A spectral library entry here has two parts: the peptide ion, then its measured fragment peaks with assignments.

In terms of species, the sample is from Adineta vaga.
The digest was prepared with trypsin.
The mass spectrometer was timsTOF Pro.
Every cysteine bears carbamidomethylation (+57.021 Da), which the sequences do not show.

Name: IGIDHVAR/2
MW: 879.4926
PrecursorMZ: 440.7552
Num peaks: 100
209.139 1
218.057 2
225.096 2
229.123 4
236.065 2
241.646 10 y4(2+)
246.157 5 y2
253.092 8 int DH
286.139 3 int GID
290.153 6 y5-H2O(2+)
299.159 10 y5(2+)
303.150 3
308.024 2
308.166 3
311.171 2
312.132 2
328.211 1
333.215 1
341.177 2
345.204 2
345.227 42 y3
346.219 2
347.697 3
348.239 1
352.159 7
353.226 2
355.215 2
355.701 9 y6(2+)
356.209 2
366.177 3 int IDH
375.212 2 y7-H2O(2+)
384.213 22 y7(2+)
388.162 2
395.178 2
395.208 5
397.209 2
408.706 2
410.241 1
414.272 2
423.197 10 int GIDH
442.749 10
451.208 2
464.280 3
465.255 11 y4-NH3
475.262 2
482.283 62 y4
483.323 2
487.228 2
490.220 2
491.282 2
494.272 5
500.285 1
508.287 2 a5
508.300 2
509.285 2
522.269 8
526.256 2
536.289 2 b5
537.292 4
549.010 2
562.282 2
567.278 5
567.325 2
568.323 3
574.334 9
575.287 2
577.321 2
579.332 2
580.272 2
580.289 7 y5-NH3
597.211 2
597.288 3
597.311 93 y5
597.336 2
601.294 1
607.239 1
607.299 3
611.321 3
637.339 1
639.343 2
652.367 2
658.335 2
687.421 3
692.381 2 y6-H2O
694.395 1
706.403 2
707.394 2
710.398 19 y6
727.076 3
732.383 2
738.296 3
749.412 13 y7-H2O
750.390 8 y7-NH3
758.374 2
767.416 100 y7
767.460 2
768.327 3
768.389 3
774.454 3
777.398 2
Match confidence: confident